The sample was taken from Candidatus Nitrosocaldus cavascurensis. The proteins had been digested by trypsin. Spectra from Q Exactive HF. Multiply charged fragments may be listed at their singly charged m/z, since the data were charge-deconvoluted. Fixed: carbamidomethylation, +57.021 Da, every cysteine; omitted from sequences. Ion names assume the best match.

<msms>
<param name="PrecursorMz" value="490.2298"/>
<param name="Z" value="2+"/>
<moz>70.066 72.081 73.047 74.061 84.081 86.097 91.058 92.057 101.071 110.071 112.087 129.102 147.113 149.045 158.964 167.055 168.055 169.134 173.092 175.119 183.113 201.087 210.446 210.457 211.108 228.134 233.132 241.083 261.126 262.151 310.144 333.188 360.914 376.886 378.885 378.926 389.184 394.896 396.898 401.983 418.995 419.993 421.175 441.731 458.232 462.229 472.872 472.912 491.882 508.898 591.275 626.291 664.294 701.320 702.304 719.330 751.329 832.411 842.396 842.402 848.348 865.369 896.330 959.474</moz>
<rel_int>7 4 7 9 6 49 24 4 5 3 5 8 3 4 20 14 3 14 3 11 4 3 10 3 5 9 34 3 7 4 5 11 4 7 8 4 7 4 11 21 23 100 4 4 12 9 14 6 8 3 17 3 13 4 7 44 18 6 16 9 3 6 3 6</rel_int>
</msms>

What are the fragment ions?
y1 +R = 175.119; y2 +S = 262.151; y3 +A = 333.188; y4 +E = 462.229; y5 +E = 591.275; y6 +Q = 719.330; y7 +L = 832.411; b2 +M[Oxidation]L = 261.126; b3 +Q = 389.184; y6-H2O = 701.320; y6-NH3 = 702.304; a2 = 233.132; p-CH4SO^2 = 458.232; imm L/I = 86.097; imm Q = 101.071; imm R-NH3 = 112.087

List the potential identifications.
M[Oxidation]LQEEASR
Probability: 0.99